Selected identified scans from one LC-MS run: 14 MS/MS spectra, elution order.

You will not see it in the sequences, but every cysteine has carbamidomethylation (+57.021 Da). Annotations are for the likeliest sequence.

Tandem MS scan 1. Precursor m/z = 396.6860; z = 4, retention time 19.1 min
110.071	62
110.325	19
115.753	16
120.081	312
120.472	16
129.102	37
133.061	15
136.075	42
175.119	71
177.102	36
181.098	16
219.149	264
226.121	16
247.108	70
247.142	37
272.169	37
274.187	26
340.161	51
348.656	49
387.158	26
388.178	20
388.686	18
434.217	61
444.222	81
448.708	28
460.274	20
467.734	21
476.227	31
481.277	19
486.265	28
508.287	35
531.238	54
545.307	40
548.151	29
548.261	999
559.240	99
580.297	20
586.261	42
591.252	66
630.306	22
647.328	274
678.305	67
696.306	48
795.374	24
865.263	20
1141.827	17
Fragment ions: 175.119 -> y1, 444.222 -> y4, 696.306 -> y6, 348.656 -> y6^2, 795.374 -> y7, 476.227 -> b4, 591.252 -> b5, 177.102 -> a2, 110.071 -> immonium H, 120.081 -> immonium F
First choice: GFRDDPTVHDGPDR
Assignment confidence: firm, 99%
Other possibilities: n/a
Modified residues: none
Formula: C66H98N22O24
Matched intensity: 23%
Neutral mass: 1582.715 Da

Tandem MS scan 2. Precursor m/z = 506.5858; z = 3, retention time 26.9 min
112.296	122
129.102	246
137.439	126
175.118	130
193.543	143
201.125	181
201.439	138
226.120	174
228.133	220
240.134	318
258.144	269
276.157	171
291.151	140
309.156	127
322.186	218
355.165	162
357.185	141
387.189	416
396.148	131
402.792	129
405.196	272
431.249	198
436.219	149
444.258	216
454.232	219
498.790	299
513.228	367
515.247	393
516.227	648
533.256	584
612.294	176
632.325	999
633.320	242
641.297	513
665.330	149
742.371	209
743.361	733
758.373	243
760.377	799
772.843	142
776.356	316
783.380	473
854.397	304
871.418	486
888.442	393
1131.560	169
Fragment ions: 276.157 -> y2, 405.196 -> y3, 533.256 -> y4, 632.325 -> y5, 760.377 -> y6, 888.442 -> y7, 1131.560 -> y10, 258.144 -> b3, 387.189 -> b4, 758.373 -> b8, 129.102 -> y1-H2O, 515.247 -> y4-H2O, 516.227 -> y4-NH3, 742.371 -> y6-H2O, 743.361 -> y6-NH3, 871.418 -> y7-NH3, 436.219 -> y7-NH3^2, 240.134 -> b3-H2O, 513.228 -> b6-H2O, 612.294 -> b7-H2O, 201.125 -> int TV, 228.133 -> int VQ
First choice: GTVEGSVQQVQEEK
Assignment confidence: firm, 99%
Other possibilities: n/a
Modified residues: none
Formula: C62H104N18O26
Matched intensity: 63%
Neutral mass: 1516.736 Da

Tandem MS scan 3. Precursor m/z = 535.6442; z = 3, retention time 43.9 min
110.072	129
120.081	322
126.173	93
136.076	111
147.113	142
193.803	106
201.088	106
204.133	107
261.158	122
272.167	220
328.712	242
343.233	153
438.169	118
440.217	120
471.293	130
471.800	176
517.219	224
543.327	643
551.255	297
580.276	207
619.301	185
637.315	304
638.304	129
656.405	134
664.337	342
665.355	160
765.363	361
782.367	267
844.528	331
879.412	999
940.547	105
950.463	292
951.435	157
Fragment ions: 147.113 -> y1, 343.233 -> y3, 844.528 -> y7, 471.293 -> y8^2, 438.169 -> b4, 551.255 -> b5, 664.337 -> b6, 110.072 -> immonium H, 136.076 -> immonium Y
First choice: ENHGLLPPLYKPVK
Assignment confidence: good, 90%
Other possibilities: n/a
Modified residues: none
Formula: C76H121N19O19
Matched intensity: 23%
Neutral mass: 1603.911 Da

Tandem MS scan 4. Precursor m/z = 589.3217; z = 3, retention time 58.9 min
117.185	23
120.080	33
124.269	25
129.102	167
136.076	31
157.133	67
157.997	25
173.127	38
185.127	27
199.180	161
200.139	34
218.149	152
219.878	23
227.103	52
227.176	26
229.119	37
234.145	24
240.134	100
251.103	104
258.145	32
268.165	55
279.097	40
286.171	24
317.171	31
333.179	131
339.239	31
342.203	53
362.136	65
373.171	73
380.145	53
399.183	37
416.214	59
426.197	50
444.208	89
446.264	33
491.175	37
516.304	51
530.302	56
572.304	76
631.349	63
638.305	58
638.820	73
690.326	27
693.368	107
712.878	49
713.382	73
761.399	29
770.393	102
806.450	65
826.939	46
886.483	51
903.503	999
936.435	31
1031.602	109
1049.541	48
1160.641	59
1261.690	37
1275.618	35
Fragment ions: 530.302 -> y4, 693.368 -> y5, 806.450 -> y6, 903.503 -> y7, 1031.602 -> y8, 516.304 -> y8^2, 1160.641 -> y9, 1261.690 -> y10, 631.349 -> y10^2, 712.878 -> y11^2, 770.393 -> y12^2, 826.939 -> y13^2, 227.176 -> b2, 342.203 -> b3, 886.483 -> y7-NH3, 572.304 -> y9-NH3^2, 761.399 -> y12-H2O^2, 199.180 -> a2, 229.119 -> int LD, 240.134 -> int EK-H2O, 251.103 -> int DY-CO, 258.145 -> int EK, 279.097 -> int DY, 339.239 -> int KPL, 362.136 -> int DYT-H2O, 380.145 -> int DYT, 136.076 -> immonium Y, 713.382 -> y11^2+i
First choice: LLDYTEKPLYQNLR
Assignment confidence: firm, 99%
Other possibilities: n/a
Modified residues: none
Formula: C81H128N20O24
Matched intensity: 63%
Neutral mass: 1764.943 Da

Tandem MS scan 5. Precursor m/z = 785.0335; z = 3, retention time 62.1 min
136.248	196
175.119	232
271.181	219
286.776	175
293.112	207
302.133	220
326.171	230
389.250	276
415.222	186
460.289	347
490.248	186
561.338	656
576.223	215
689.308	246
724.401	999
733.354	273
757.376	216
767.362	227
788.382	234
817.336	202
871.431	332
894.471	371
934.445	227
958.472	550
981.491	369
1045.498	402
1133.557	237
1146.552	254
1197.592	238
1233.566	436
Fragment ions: 175.119 -> y1, 389.250 -> y3, 460.289 -> y4, 561.338 -> y5, 724.401 -> y6, 871.431 -> y7, 958.472 -> y8, 1045.498 -> y9, 1146.552 -> y10, 1233.566 -> y11, 415.222 -> b4, 934.445 -> b8, 894.471 -> y8-CH4SO, 326.171 -> b3-H2O, 689.308 -> b6-H2O, 788.382 -> b7-H2O, 293.112 -> int YE, 302.133 -> int TEA
First choice: LTEAYEVQDASTSSM[Oxidation]YTALTR
Assignment confidence: firm, 99%
Other possibilities: n/a
Modified residues: oxidation on M15
Formula: C99H157N25O39S
Matched intensity: 70%
Neutral mass: 2352.079 Da

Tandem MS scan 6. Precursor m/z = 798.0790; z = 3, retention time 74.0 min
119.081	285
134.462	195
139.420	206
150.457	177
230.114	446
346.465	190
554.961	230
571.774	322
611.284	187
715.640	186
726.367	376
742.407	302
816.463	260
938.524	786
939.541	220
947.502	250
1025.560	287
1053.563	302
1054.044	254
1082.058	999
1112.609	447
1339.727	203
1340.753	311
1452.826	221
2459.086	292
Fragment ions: 742.407 -> y6, 938.524 -> y8, 1025.560 -> y9, 1112.609 -> y10, 1339.727 -> y12, 1452.826 -> y13, 1053.563 -> y20^2, 1082.058 -> y21^2, 230.114 -> b2
First choice: TQGPGAFGSHLNLSSPVEIEPVR
Assignment confidence: good, 90%
Other possibilities: n/a
Modified residues: none
Formula: C105H166N30O34
Matched intensity: 50%
Neutral mass: 2391.215 Da

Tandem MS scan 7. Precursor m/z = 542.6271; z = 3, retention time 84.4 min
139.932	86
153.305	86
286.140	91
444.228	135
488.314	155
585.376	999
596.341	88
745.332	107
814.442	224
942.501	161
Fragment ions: 585.376 -> y5, 814.442 -> y7, 942.501 -> y8, 286.140 -> b3
First choice: VADWLVQNDPSLLR
Assignment confidence: good, 90%
Other possibilities: n/a
Modified residues: none
Formula: C73H116N20O22
Matched intensity: 69%
Neutral mass: 1624.859 Da

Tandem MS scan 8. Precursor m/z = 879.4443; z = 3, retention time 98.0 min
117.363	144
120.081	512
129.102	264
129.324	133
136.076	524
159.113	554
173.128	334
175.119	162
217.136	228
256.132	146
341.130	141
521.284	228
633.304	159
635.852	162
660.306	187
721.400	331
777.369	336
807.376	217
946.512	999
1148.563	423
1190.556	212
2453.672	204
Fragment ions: 175.119 -> y1, 521.284 -> y5, 721.400 -> y7, 946.512 -> y9, 1148.563 -> y11, 660.306 -> b6, 807.376 -> b7, 217.136 -> a2, 120.081 -> immonium F
First choice: MISQEAFAQQLQLSDPQTVAGAFR
Assignment confidence: good, 90%
Other possibilities: n/a
Modified residues: none
Formula: C115H182N32O37S
Matched intensity: 50%
Neutral mass: 2635.311 Da

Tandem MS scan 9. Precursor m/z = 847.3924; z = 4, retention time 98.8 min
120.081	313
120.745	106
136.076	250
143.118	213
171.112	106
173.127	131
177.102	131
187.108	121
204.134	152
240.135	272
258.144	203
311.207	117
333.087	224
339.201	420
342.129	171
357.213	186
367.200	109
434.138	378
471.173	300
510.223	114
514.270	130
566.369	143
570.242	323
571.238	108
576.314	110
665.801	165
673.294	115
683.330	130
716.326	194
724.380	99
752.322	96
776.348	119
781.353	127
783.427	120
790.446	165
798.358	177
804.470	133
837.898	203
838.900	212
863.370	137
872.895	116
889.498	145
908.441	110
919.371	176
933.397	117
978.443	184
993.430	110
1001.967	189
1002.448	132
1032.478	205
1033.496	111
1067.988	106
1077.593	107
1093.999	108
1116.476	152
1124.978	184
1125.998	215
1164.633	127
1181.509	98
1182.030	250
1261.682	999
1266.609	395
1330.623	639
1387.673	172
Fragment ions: 204.134 -> y2, 367.200 -> y3, 514.270 -> y4, 716.326 -> y6, 863.370 -> y7, 1330.623 -> y11, 665.801 -> y11^2, 1124.978 -> y19^2, 1181.509 -> y20^2, 171.112 -> b2, 258.144 -> b3, 357.213 -> b4, 187.108 -> y2-NH3, 993.430 -> y17-NH3^2, 1116.476 -> y19-NH3^2, 240.135 -> b3-H2O, 339.201 -> b4-H2O, 908.441 -> b9-H2O, 143.118 -> a2, 342.129 -> int PDE, 471.173 -> int PDEE, 570.242 -> int PDEEV, 120.081 -> immonium F, 136.076 -> immonium Y
First choice: GLSVVPDEEVIDMYEGSHVPLEQM[Oxidation]SDFYGK
Assignment confidence: good, 90%
Other possibilities: n/a
Modified residues: oxidation on M24
Formula: C149H224N34O52S2
Matched intensity: 42%
Neutral mass: 3385.540 Da

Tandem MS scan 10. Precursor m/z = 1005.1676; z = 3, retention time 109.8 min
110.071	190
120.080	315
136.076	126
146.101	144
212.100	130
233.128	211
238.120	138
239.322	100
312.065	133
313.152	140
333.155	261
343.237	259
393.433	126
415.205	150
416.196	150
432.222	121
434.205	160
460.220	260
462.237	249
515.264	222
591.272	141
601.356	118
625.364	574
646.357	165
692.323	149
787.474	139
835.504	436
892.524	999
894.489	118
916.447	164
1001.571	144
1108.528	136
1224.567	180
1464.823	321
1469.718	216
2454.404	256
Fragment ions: 343.237 -> y3, 625.364 -> y6, 835.504 -> y8, 892.524 -> y9, 1464.823 -> y14, 333.155 -> b3, 434.205 -> b4, 646.357 -> b6, 416.196 -> b4-H2O, 515.264 -> b5-H2O, 313.152 -> int PTN, 432.222 -> int NFLG, 460.220 -> int PTNF, 120.080 -> immonium F, 136.076 -> immonium Y
First choice: NAFTVLAM[Oxidation]M[Oxidation]DYPYPTNFLGPLPANPVK
Assignment confidence: good, 90%
Other possibilities: n/a
Modified residues: oxidation on M8 and oxidation on M9
Formula: C140H209N31O39S2
Matched intensity: 58%
Neutral mass: 3012.481 Da

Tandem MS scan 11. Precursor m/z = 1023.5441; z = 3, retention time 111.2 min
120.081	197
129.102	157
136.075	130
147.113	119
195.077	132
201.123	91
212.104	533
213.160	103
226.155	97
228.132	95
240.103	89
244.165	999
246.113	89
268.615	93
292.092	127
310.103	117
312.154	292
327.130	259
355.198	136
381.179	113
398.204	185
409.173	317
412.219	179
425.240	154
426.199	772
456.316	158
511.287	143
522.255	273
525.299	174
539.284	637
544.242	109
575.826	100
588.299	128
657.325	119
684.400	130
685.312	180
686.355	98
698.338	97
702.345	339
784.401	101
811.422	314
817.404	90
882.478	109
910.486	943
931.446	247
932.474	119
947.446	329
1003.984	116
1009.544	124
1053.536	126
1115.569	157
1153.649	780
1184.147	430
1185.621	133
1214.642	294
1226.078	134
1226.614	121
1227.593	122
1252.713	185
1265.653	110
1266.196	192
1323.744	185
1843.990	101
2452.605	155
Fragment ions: 147.113 -> y1, 244.165 -> y2, 456.316 -> y4, 1153.649 -> y10, 1252.713 -> y11, 1323.744 -> y12, 1184.147 -> y22^2, 212.104 -> b2, 327.130 -> b3, 426.199 -> b4, 539.284 -> b5, 702.345 -> b6, 129.102 -> y1-H2O, 226.155 -> y2-H2O, 195.077 -> b2-NH3, 310.103 -> b3-NH3, 409.173 -> b4-NH3, 522.255 -> b5-NH3, 685.312 -> b6-NH3, 398.204 -> a4, 511.287 -> a5, 201.123 -> int SL, 213.160 -> int VL, 228.132 -> int LN, 312.154 -> int PDV, 355.198 -> int PEK, 412.219 -> int PSLN, 425.240 -> int PDVL, 588.299 -> int PDVLY, 698.338 -> int PEKIDD, 120.081 -> immonium F, 136.075 -> immonium Y
First choice: NPDVLYPSLNIGSFDLAVPEKIDDLVPK
Assignment confidence: good, 90%
Other possibilities: n/a
Modified residues: none
Formula: C141H222N32O44
Matched intensity: 62%
Neutral mass: 3067.610 Da

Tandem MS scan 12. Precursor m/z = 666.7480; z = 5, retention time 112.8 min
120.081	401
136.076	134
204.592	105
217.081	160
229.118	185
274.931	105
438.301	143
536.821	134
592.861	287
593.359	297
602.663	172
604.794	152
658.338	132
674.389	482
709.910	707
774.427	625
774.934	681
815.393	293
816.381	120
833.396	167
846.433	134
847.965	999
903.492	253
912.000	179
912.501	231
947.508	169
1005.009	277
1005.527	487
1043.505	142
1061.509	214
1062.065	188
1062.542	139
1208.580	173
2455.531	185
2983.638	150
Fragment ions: 592.861 -> y9^2, 674.389 -> y10^2, 709.910 -> y11^2, 774.427 -> y12^2, 847.965 -> y13^2, 912.000 -> y14^2, 947.508 -> y15^2, 1005.009 -> y16^2, 833.396 -> b7, 1061.509 -> b9, 1208.580 -> b10, 604.794 -> b10^2, 903.492 -> y14-NH3^2, 815.393 -> b7-H2O, 816.381 -> b7-NH3, 1043.505 -> b9-H2O, 217.081 -> a2, 229.118 -> int VE, 120.081 -> immonium F, 136.076 -> immonium Y, 593.359 -> y9^2+i, 774.934 -> y12^2+i, 912.501 -> y14^2+i
First choice: EDSYKPIVEFIDAQFEAYLQEELKIRR
Assignment confidence: good, 90%
Other possibilities: n/a
Modified residues: none
Formula: C152H233N37O47
Matched intensity: 78%
Neutral mass: 3328.704 Da

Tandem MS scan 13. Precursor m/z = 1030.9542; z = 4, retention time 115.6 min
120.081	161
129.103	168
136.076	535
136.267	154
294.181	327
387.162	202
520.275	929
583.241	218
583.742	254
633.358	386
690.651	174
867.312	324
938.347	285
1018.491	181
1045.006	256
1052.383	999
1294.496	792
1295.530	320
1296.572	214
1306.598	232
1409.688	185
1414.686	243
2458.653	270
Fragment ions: 294.181 -> y2, 520.275 -> y4, 633.358 -> y5, 1409.688 -> y11, 1045.006 -> y16^2, 387.162 -> b3, 867.312 -> b7, 938.347 -> b8, 1052.383 -> b9, 583.241 -> b10^2, 129.103 -> y1-H2O, 120.081 -> immonium F, 136.076 -> immonium Y, 583.742 -> b10^2+i
First choice: RDDYDSDANLEYSEEETYQQFLDFYHDVLPEFK
Assignment confidence: good, 90%
Other possibilities: n/a
Modified residues: none
Formula: C185H254N42O66
Matched intensity: 67%
Neutral mass: 4119.788 Da

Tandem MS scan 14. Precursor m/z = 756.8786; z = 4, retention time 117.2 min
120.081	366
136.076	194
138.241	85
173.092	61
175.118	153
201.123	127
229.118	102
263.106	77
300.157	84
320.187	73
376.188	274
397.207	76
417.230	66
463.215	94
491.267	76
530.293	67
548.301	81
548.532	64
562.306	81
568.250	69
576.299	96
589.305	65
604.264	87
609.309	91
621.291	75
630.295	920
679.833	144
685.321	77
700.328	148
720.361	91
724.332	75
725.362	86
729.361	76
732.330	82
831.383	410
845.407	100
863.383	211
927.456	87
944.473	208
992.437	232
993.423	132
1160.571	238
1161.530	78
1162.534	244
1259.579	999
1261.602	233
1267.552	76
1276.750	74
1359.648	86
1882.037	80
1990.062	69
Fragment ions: 175.118 -> y1, 700.328 -> y5, 863.383 -> y6, 992.437 -> y7, 1162.534 -> y9, 1259.579 -> y10, 630.295 -> y10^2, 679.833 -> y11^2, 831.383 -> b7, 944.473 -> b8, 621.291 -> y10-H2O^2, 685.321 -> b6-H2O, 927.456 -> b8-NH3, 1160.571 -> b10-H2O, 1161.530 -> b10-NH3, 201.123 -> int SI, 229.118 -> int DI, 300.157 -> int GLE, 376.188 -> int IFD, 397.207 -> int PGLE, 604.264 -> int PFTEE, 120.081 -> immonium F, 136.076 -> immonium Y
First choice: VPFTEEQLFSIFDIVPGLEYCEVHR
Assignment confidence: good, 90%
Other possibilities: n/a
Modified residues: only the fixed ones
Formula: C140H206N32O41S
Matched intensity: 70%
Neutral mass: 3023.485 Da

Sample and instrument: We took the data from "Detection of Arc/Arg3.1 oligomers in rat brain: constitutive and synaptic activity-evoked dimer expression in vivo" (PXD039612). The sample was sourced from Rattus norvegicus. The study asks whether Arc/Arg3.1 forms oligomers in mammalian brain, using in situ crosslinking, Arc immunoprecipitation and SDS-PAGE. Gel bands matching Arc monomer, dimer or oligomer sizes were excised and analysed by LC-MS/MS to confirm Arc in them. Dentate gyrus tissue after LTP induction in rats was compared with contralateral control tissue by immunoblotting. The enzyme used for digestion was trypsin. The peptide ions were fragmented by HCD; the mass spectrometer was Orbitrap Exploris 480.